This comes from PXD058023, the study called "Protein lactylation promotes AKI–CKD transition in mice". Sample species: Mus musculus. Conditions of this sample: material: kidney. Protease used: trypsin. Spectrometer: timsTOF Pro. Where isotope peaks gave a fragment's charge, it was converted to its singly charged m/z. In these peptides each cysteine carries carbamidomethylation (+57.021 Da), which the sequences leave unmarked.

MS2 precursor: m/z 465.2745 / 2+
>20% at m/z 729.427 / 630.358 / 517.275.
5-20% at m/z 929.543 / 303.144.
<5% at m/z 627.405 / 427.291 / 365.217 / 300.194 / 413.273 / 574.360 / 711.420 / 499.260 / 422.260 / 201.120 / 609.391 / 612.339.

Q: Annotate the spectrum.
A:
303.144,y2 +FH
517.275,y3 +K(+86.04)
630.358,y4 +L
729.427,y5 +V
365.217,y5²⁺
201.120,b2 +SL
300.194,b3 +V
413.273,b4 +L
627.405,b5 +K(+86.04)
609.391,b5-H2O
929.543,p
427.291,int VLK(+86.04)
574.360,int VLK(+86.04)F

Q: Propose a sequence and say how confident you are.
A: SLVLK(+86.04)FH (very likely, 90%)

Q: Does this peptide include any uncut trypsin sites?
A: No missed sites.